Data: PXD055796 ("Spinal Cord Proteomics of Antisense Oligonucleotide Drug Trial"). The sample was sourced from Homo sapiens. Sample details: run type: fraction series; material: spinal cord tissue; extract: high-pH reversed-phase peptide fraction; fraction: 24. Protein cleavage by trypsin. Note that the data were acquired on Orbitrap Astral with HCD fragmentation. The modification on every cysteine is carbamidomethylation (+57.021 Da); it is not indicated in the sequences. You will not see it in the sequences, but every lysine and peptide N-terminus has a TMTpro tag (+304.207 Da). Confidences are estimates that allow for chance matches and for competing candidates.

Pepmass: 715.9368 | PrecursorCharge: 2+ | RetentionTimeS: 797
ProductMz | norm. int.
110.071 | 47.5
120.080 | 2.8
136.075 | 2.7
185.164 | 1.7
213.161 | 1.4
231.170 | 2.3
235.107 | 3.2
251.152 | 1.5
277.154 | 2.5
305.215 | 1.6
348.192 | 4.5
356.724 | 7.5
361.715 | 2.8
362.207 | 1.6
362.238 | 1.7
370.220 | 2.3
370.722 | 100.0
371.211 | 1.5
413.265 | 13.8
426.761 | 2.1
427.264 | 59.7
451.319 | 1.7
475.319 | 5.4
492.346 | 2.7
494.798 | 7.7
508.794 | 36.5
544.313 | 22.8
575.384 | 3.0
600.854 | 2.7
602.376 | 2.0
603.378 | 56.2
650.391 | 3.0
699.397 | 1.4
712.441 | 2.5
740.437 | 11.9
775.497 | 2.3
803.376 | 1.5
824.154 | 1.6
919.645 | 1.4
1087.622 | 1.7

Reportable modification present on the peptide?
No.

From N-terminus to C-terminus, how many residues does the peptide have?
10 residues in total.

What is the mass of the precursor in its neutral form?
1429.859 Da, where the mass equals 2 times (m/z − 1.00728).

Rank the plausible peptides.
1. GLQHLYALVL	99%

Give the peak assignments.
427.264 = b5++, 603.378 = b3, 110.071 = imm. H, 508.794 = b6++, 544.313 = b7++, 740.437 = b4, 475.319 = b2, 348.192 = LYA internal, 235.107 = YA internal, 650.391 = b9++, 575.384 = a3, 600.854 = b8++, 136.075 = imm. Y, 277.154 = LY internal, 712.441 = a4, 231.170 = y2, 362.238 = b1, 1087.622 = b7, 305.215 = intact tag, 251.152 = HL internal, 213.161 = y2-H2O

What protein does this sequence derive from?
Biglycan (BGN, P21810), residues 112 to 121.

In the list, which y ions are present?
y2.

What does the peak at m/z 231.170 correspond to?
The signal at m/z 231.170 corresponds to y2, namely the last 2 residues (VL), charge 1+.